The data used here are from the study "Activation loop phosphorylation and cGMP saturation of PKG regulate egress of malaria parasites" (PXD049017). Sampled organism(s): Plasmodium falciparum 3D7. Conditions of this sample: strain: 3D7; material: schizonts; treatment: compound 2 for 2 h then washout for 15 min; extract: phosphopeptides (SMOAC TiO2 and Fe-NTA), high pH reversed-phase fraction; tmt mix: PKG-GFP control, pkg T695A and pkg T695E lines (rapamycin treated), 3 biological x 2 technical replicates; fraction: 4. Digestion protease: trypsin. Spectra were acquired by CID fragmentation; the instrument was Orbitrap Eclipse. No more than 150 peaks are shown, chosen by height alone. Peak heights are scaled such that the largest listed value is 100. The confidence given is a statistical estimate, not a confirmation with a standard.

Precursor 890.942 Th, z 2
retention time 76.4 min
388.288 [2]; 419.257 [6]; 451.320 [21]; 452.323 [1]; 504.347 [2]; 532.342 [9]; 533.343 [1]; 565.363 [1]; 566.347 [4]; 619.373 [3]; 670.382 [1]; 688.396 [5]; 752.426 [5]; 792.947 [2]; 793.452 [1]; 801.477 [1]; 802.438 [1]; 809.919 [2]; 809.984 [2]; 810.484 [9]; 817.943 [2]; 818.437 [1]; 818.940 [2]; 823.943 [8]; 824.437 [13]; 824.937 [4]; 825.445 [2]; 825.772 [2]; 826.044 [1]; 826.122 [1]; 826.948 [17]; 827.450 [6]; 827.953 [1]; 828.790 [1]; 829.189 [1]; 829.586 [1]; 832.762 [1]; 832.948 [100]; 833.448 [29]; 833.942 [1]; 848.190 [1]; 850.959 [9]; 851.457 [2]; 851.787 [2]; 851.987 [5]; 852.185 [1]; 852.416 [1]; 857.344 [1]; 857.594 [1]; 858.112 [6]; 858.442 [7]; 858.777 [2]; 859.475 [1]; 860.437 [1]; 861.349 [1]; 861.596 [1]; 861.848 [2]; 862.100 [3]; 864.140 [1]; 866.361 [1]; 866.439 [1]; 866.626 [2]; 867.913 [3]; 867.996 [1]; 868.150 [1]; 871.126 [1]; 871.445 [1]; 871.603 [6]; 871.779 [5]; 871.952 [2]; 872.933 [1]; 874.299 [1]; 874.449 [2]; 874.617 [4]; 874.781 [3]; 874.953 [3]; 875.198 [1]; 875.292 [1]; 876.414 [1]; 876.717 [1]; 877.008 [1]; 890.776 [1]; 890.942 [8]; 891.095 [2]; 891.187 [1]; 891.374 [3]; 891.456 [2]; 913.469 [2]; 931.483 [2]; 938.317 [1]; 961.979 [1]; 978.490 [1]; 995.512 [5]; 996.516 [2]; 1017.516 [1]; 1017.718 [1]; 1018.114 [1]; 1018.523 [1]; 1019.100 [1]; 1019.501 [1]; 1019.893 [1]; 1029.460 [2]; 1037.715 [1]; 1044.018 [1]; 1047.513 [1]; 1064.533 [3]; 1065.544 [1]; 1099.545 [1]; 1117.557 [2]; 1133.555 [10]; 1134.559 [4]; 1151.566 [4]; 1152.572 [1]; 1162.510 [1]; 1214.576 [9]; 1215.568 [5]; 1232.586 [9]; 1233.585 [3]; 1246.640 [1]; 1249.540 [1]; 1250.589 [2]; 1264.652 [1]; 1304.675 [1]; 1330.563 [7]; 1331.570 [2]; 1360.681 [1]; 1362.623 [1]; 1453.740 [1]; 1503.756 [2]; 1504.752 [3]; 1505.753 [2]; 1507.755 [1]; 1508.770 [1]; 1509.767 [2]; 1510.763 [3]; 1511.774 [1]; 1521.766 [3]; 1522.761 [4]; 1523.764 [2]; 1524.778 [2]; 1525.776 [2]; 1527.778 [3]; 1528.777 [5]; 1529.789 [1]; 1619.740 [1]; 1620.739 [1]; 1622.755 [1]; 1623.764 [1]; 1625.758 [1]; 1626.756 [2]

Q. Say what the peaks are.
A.
451.320  y1 +K[TMTpro]
566.347  y2 +D
752.426  y3 +W
995.512  y5 +NE
1162.510  y6 +S[Phospho]
1249.540  y7 +S
1362.623  y8 +I
419.257  b1 +[TMTpro]-N
532.342  b2 +I
619.373  b3 +S
1029.460  b6 +S[Phospho]NE
1330.563  b8 +WD
978.490  y5-NH3
1064.533  y6-H3PO4
1151.566  y7-H3PO4
1264.652  y8-H3PO4
688.396  b4-H3PO4
802.438  b5-H3PO4
931.483  b6-H3PO4
1117.557  b7-H3PO4
1232.586  b8-H3PO4
504.347  a2
890.942  precursor 2+
452.323  y1 isotope
533.343  b2 isotope
996.516  y5 isotope
1065.544  y6-H3PO4 isotope
1152.572  y7-H3PO4 isotope
1233.585  b8-H3PO4 isotope
1331.570  b8 isotope

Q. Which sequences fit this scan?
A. [TMTpro]-NISS[Phospho]NEWDK[TMTpro]
Probability: 99%

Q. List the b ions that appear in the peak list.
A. b1, b2, b3, b6 and b8.